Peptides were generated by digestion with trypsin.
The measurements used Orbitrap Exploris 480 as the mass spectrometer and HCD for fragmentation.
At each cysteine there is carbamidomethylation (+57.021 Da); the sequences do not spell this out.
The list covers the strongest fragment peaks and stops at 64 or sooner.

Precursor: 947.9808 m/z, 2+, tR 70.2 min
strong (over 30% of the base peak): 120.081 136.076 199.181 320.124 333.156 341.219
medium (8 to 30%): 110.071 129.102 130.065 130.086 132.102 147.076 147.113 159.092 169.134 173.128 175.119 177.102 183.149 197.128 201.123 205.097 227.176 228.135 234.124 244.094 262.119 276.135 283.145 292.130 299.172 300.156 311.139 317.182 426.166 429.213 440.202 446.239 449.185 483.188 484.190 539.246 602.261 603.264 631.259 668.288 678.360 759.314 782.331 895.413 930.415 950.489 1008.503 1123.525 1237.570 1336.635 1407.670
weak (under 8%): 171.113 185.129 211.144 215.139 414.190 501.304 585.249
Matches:
1) LINFAVNDLINENYDK | confident
Modified residues: none
Explained intensity: 46%
Backbone bonds with an ion: 12 of 15
Annotated peaks: F immonium = 120.08; y1-H2O = 129.10; y1-NH3 = 130.09; Y immonium = 136.08; y1 = 147.11; a2 = 199.18; b2 = 227.18; internal NFA = 333.16; b3 = 341.22; internal INFA = 446.24; y4 = 539.25; y5 = 668.29; y6 = 782.33; y7 = 895.41; y8 = 1008.50; y9 = 1123.53; y10 = 1237.57; y11 = 1336.64; y12 = 1407.67